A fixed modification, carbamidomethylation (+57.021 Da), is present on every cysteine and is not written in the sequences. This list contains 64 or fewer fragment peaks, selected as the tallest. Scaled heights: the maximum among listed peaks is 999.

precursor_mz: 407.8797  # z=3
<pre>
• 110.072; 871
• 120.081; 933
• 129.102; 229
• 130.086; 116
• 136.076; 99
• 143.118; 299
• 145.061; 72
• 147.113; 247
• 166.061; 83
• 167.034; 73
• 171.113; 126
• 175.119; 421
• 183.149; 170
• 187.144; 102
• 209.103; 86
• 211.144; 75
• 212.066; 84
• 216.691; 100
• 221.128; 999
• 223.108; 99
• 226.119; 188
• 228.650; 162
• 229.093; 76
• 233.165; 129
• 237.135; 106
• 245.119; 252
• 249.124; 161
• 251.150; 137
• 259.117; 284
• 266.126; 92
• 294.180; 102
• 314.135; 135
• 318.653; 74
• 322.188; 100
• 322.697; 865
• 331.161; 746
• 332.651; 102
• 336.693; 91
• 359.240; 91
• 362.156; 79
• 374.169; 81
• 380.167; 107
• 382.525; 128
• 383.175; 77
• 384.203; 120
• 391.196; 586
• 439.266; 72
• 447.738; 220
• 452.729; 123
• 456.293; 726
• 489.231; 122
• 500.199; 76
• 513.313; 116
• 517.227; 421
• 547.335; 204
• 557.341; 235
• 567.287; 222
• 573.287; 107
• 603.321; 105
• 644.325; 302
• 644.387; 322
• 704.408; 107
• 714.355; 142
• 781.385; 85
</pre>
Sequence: NNVLHANHFR (98%)
Chemical formula: C53H80N20O14; Precursor mass error: +0.8 ppm; Bond coverage: 7 of 9; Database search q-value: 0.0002; Residues whose order the peaks leave open: N7-H8
Annotated peaks: 120.081 immonium F, 110.072 immonium H, 391.196 y6 2+, 175.119 y1, 644.325 y5, 447.738 y7 2+, 573.287 y4, 322.188 y2, 781.385 y6, 212.066 b2-NH3, 229.093 b2
Likely also present: HQNHFTPLAR [z=3] - 266.126 b2, 359.240 y3, 380.167 b3, 456.293 y4, 517.227 b4, 557.341 y5, 704.408 y6

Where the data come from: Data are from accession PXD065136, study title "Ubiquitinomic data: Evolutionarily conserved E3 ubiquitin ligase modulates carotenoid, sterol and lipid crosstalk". The sample was obtained from Phaffia rhodozyma. Sample details: strain: CBS 6938; genotype: wild type; material: cells; time: 12 h culture; extract: K-ε-GG ubiquitin remnant peptide enrichment. Enzyme: trypsin. Instrument and fragmentation method: Q Exactive HF-X, HCD.